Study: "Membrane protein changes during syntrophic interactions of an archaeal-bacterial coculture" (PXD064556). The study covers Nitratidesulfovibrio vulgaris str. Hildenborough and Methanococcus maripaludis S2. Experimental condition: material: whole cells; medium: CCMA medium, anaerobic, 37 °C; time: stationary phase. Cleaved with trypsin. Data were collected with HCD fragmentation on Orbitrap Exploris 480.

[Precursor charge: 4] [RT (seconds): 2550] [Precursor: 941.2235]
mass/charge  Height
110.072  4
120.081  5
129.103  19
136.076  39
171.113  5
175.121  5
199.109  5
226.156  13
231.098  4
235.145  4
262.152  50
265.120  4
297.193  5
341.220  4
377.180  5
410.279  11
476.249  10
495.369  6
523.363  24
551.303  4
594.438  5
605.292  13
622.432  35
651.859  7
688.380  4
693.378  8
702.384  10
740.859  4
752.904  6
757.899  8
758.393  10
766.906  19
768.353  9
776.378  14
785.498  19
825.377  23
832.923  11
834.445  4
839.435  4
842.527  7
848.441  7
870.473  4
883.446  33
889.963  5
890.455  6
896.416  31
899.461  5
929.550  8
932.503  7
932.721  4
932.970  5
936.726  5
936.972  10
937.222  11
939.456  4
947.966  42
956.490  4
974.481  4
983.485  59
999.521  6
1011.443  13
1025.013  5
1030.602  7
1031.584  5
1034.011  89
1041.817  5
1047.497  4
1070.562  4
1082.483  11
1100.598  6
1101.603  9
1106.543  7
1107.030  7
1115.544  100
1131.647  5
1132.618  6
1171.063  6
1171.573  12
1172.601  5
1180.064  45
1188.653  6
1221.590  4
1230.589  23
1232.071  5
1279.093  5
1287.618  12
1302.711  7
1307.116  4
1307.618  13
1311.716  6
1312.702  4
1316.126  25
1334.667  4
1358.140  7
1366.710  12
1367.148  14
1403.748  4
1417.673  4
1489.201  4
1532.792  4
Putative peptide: PKALIVYGSTTGNTEYTAETIARELADAGYEVDSR - 99%
Modifications: none
Formula: C163H257N43O59
Share of listed intensity explained: 83%
Bond coverage: 30 of 34
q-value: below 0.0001
Species: Nitratidesulfovibrio vulgaris
Observed mass: 3760.865 Da
Order not fixed by the main ion series: P1-K2, G8-S9, R23-L25
Peak labels:
136.08  Y immonium
175.12  y1+
226.16  b2+
231.10  int. TE
262.15  y2+
265.12  int. YT
297.19  b3+
377.18  y3+
410.28  b4+
476.25  y4+
495.37  a5+
523.36  b5+
594.44  a6+
605.29  y5+
622.43  b6+
651.86  b13++
693.38  b14-H2O++
702.38  b14++
740.86  y13++
757.90  b15-H2O++
758.39  b15-NH3++
766.91  b15++
768.35  y6+
776.38  y14++
785.50  b7+
825.38  y7+
832.92  y15++
839.44  b16-H2O++
848.44  b16++
883.45  y16++
889.96  b17-H2O++
890.46  b17-NH3++
896.42  y8+
929.55  b9+
936.73  prec-H2O++++
936.97  prec-NH3++++
937.22  prec-NH3++++ iso1
939.46  y17-NH3++
947.97  y17++
974.48  y18-H2O++
983.49  y18++
1011.44  y9+
1025.01  y19-H2O++
1030.60  b10+
1034.01  y19++
1047.50  y29+++
1082.48  y10+
1106.54  y20-H2O++
1107.03  y20-NH3++
1115.54  y20++
1131.65  b11+
1171.06  y21-H2O++
1171.57  y21-H2O++ iso1
1180.06  y21++
1221.59  y22-H2O++
1230.59  y22++
1279.09  y23-NH3++
1287.62  y23++
1302.71  b13+
1307.12  y24-H2O++
1307.62  y24-NH3++
1316.13  y24++
1358.14  y25-NH3++
1489.20  y28++
1532.79  b15+